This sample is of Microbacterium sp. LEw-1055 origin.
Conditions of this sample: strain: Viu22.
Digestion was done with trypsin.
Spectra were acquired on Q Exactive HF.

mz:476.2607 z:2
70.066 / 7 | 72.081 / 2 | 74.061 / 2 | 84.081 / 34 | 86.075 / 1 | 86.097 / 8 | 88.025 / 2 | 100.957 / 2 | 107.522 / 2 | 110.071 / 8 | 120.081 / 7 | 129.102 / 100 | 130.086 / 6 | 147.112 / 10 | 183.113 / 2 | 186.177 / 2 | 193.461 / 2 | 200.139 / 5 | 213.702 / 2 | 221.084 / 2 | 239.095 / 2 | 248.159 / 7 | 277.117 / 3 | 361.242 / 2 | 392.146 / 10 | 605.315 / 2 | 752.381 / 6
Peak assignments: [(147.112, "y1 +K"), (248.159, "y2 +T"), (361.242, "y3 +L"), (605.315, "y5 +ED"), (752.381, "y6 +F"), (200.139, "b2 +AK"), (129.102, "y1-H2O"), (130.086, "y1-NH3"), (183.113, "b2-NH3"), (392.146, "int FED"), (74.061, "immonium T"), (84.081, "immonium K-NH3"), (86.097, "immonium L/I"), (120.081, "immonium F")]
Proposed sequence: AKFEDLTK [high, 99%]
Elemental formula: C43H70N10O14; Matched intensity: 85%; Order not shown by the fragments: A1-K2, E4-D5